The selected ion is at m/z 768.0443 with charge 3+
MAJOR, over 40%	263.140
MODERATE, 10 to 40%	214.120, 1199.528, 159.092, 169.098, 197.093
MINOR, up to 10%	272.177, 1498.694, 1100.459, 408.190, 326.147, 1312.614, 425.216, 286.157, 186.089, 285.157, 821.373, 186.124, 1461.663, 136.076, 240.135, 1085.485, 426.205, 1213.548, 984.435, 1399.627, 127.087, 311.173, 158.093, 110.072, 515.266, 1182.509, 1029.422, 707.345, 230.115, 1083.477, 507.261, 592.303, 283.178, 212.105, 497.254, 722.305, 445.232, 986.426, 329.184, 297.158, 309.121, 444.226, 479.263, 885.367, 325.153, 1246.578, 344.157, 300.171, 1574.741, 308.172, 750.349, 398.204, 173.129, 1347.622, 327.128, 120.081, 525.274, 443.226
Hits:
1) VNAGTVWINTYNDFHHAVPF, probability 90%
Molecular formula: C108H148N28O29; Mass error: +6.2 ppm; Cleavages seen: 8 of 19; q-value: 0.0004; Precursor neutral mass: 2301.111 Da; Peptide ends: one end was not made by the enzyme; Residues whose order the peaks leave open: V1-N2, G4-T5, V6-W7, Y11-V18, P19-F20
Identified fragments:
  263.140 y2
  1246.578 y10
  1347.622 y11
  1461.663 y12
  1574.741 y13
  214.120 b2
  285.157 b3
  443.226 b5
  197.093 b2-NH3
  325.153 b4-NH3
  425.216 b5-H2O
  426.205 b5-NH3
  525.274 b6-NH3
  186.124 a2
  158.093 int. NA-CO
  186.089 int. NA
  212.105 int. AGT-H2O
  230.115 int. AGT
  272.177 int. WI-CO
  286.157 int. VW
  300.171 int. WI
  308.172 int. HAV
  311.173 int. INT-H2O
  329.184 int. INT
  344.157 int. NAGT
  444.226 int. GTVW
  445.232 int. HHAV
  515.266 int. WINT
  110.072 imm H
  120.081 imm F
  136.076 imm Y
  159.092 imm W

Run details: Sample origin: Saccharomyces cerevisiae. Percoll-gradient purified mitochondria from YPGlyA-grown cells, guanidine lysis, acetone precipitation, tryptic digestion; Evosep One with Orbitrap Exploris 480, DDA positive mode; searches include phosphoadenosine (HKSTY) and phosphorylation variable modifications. Sample details: material: mitochondria; genotype: fmp40 deletion; method: Orbitrap Exploris 480, DDA positive mode. The peptides come from proteins digested with trypsin. For these spectra the fragmentation method was HCD.